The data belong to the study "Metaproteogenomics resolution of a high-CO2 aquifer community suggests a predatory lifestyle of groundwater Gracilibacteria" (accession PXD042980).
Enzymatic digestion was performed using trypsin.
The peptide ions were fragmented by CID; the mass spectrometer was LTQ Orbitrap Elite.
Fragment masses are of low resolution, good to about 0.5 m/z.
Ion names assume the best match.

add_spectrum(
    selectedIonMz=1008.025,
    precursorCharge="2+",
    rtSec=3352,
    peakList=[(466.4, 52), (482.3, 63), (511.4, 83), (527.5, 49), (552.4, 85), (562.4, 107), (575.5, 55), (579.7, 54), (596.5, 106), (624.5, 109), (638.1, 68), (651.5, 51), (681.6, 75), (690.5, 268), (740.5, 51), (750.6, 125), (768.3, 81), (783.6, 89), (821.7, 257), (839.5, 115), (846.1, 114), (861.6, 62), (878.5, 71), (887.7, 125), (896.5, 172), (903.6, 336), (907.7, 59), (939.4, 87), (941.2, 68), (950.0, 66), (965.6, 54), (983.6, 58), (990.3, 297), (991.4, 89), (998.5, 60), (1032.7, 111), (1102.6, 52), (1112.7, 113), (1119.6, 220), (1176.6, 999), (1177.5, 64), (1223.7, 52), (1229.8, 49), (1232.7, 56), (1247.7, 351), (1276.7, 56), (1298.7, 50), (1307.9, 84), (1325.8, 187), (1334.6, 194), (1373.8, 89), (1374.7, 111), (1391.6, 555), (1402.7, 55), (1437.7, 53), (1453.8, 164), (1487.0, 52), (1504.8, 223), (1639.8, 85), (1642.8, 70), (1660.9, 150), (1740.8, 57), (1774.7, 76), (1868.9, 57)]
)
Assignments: 562.4 is y5 | 690.5 is y6 | 903.6 is y8 | 1032.7 is y9 | 1119.6 is y10 | 1176.6 is y11 | 1247.7 is y12 | 1334.6 is y13 | 1391.6 is y14 | 1504.8 is y15 | 1660.9 is y17 | 887.7 is y18²⁺ | 511.4 is b6 | 624.5 is b7 | 681.6 is b8 | 768.3 is b9 | 839.5 is b10 | 896.5 is b11 | 983.6 is b12 | 1112.7 is b13 | 1325.8 is b15 | 1453.8 is b16 | 1639.8 is b18 | 1740.8 is b19 | 1102.6 is y10-NH3 | 1229.8 is y12-H2O | 1373.8 is y14-H2O | 1374.7 is y14-NH3 | 1642.8 is y17-H2O | 750.6 is b9-H2O | 821.7 is b10-H2O | 965.6 is b12-H2O | 1307.9 is b15-H2O | 596.5 is a7 | 740.5 is a9 | 1177.5 is y11+i
Shortlist:
1. GALIGVLGSAGSENVQGETQK (prob. 99%)
Mods: none; Chemical formula: C84H143N25O32; Monoisotopic mass: 2014.0331 Da; Matched intensity: 75%; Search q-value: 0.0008; Precursor neutral mass: 2014.035 Da; Residues the ladder does not order: G1-L3, G5-V6, N14-V15, G17-E18, Q20-K21